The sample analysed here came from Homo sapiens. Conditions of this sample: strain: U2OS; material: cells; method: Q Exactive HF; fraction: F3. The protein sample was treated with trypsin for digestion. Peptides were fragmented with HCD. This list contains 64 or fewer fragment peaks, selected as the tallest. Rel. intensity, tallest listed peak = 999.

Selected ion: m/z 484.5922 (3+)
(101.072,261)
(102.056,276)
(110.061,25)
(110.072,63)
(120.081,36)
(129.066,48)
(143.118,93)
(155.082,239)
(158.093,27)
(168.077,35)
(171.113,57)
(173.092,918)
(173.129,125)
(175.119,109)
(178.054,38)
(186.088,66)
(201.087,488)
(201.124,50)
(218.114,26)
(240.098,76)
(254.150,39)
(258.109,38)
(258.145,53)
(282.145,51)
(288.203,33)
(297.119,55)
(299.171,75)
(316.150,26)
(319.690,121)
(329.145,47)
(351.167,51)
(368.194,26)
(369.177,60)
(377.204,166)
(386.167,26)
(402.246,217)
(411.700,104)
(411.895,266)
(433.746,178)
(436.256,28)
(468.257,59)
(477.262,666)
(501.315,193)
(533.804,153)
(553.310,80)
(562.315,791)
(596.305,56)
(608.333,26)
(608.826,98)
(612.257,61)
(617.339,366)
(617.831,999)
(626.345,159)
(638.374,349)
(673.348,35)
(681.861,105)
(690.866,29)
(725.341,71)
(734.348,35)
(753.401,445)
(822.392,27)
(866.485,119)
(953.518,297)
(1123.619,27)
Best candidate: AEQGLSIDHVNLR
Match probability: 99%
Modified residues: none
Precursor error: +1.3 ppm
Matched intensity: 85%
Protein: Protein strawberry notch homolog 2 (SBNO2, Q9Y2G9)
Species: Homo sapiens
Observed mass: 1450.755 Da
Residues whose order the peaks leave open: none
Fragment annotation: 617.83 y11-NH3²⁺; 173.09 a2; 562.32 y10²⁺; 477.26 y8²⁺; 201.09 b2; 753.40 y6; 617.34 y11-H2O²⁺; 638.37 y5; 953.52 y8; 102.06 imm(E); 101.07 imm(Q); 402.25 y3; 501.32 y4; 433.75 y7²⁺; 377.20 y6²⁺; 626.35 y11²⁺; 533.80 y9²⁺; 173.13 int. LS-CO; 319.69 y5²⁺; 866.49 y7; 175.12 y1; 681.86 y12-H2O²⁺; 143.12 int. GL-CO; 553.31 y10-H2O²⁺; 240.10 int. EQ-H2O; 299.17 int. QGL; 186.09 int. QG; 110.07 imm(H); 468.26 y8-H2O²⁺; 171.11 int. GL; 258.15 int. GLS; 201.12 int. LS; 329.15 b3; 258.11 int. EQ; 288.20 y2; 690.87 y12²⁺; 158.09 y1-NH3; 1123.62 y10; 386.17 b4; 316.15 int. SID